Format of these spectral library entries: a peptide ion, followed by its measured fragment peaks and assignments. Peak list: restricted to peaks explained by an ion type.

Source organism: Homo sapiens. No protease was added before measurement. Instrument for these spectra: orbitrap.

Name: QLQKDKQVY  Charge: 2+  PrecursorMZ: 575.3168
84.045 21 imm Q-17
101.072 38 a1
182.082 40 y1
214.156 32 a2
224.140 16 b2-18
242.150 12 b2
281.149 24 y2
353.182 12 b3-17
426.735 14 b7-17(2+)
476.272 10 b8-17(2+)
484.780 17 b8(2+)
724.402 20 b6-17
741.421 16 b6
780.428 17 y6
851.471 54 b7-18
852.458 15 b7-17
950.542 100 b8-18
P(correct): 99%

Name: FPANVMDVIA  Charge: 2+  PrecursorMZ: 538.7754
120.081 7 imm F
169.097 6 internal PA
186.124 7 internal NV-28
203.139 21 y2
214.119 6 internal NV
217.134 10 a2
245.129 12 b2
247.075 5 internal MD
283.140 35 internal PAN
316.166 11 b3
346.143 8 internal VMD
382.208 38 internal PANV
413.182 14 b4-17
430.208 21 b4
460.185 7 internal NVMD
501.282 31 a5
512.250 6 b5-17
529.277 36 b5
628.276 38 internal PANVMD
643.291 7 b6-17
660.317 5 b6
758.318 8 b7-17
775.344 100 b7
P(correct): 99%